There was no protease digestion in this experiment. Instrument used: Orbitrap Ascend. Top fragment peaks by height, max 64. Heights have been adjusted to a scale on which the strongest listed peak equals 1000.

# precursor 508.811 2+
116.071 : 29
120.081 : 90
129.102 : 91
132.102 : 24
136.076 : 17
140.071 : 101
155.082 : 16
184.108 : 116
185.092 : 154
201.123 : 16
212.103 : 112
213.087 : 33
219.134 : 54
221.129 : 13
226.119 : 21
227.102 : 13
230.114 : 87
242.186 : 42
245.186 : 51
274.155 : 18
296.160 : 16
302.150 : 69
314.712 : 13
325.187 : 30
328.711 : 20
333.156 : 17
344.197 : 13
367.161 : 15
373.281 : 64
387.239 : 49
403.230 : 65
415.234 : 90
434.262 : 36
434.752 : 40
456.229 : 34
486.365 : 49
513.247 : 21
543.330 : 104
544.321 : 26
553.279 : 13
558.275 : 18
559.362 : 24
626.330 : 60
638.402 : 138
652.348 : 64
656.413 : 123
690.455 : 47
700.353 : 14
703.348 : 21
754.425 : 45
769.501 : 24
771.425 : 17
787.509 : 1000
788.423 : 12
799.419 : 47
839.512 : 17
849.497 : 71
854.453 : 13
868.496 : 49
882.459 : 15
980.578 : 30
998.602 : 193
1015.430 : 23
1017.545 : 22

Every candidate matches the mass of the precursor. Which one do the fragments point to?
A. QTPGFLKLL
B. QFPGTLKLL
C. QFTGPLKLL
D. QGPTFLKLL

Answer: A
b and y ions matched: 7 for A, 4 for B, 4 for C and 4 for D.

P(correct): 0.99
Peak assignments:
* 132.102 = y1
* 245.186 = y2
* 373.281 = y3
* 486.365 = y4
* 690.455 = y6
* 787.509 = y7
* 230.114 = b2
* 212.103 = b2-H2O
* 213.087 = b2-NH3
* 367.161 = b4-NH3
* 513.247 = b5-H2O
* 626.330 = b6-H2O
* 754.425 = b7-H2O
* 868.496 = b8-NH3
* 434.262 = b8-H2O++
* 434.752 = b8-NH3++
* 155.082 = internal-PG
* 242.186 = internal-LK
* 302.150 = internal-PGF
* 415.234 = internal-PGFL
* 543.330 = internal-PGFLK
* 656.413 = internal-PGFLKL
* 120.081 = immonium F